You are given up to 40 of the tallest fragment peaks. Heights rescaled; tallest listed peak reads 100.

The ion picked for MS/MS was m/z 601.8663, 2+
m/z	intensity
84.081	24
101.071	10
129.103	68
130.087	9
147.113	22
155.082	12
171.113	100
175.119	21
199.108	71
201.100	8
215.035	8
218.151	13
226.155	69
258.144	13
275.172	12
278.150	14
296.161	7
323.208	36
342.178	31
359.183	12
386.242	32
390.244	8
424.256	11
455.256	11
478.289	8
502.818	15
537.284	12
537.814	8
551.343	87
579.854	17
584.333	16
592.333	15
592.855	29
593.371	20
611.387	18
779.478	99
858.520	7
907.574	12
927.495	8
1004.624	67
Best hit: TPPKPAPKPAAK, probability 99%
Mods: none; Molecular formula: C56H95N15O14; Calculated monoisotopic mass: 1201.7183 Da; Mass error: -0.2 ppm; Cleavages seen: 8 of 11; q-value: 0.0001; Source protein: Uncharacterized protein (Esi_0283_0013, D8LK88); Residues: 495-506; Species: Ectocarpus siliculosus; Precursor neutral mass: 1201.718 Da
Peaks accounted for: a2+ 171.113, y8+ 779.478, y11++ 551.343, b2+ 199.108, internal PK 226.155, y1-H2O+ 129.103, y10+ 1004.624, internal PPK 323.208, y4+ 386.242, immonium K-NH3 84.081, y1+ 147.113, y6+ 611.387, y10++ 502.818, b3-H2O+ 278.150, y2+ 218.151, y9+ 907.574, b4+ 424.256, y1-NH3+ 130.087, y8++ 390.244, b3+ 296.161

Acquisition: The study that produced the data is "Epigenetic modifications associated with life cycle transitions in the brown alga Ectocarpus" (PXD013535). The material is from Ectocarpus siliculosus. Sample conditions: strain: Ec32; material: histones from isolated nuclei; extract: acid-extracted histones, SDS-PAGE gel band, protease digest. The protease here was trypsin. Note that the data were acquired on Q Exactive HF-X with HCD fragmentation.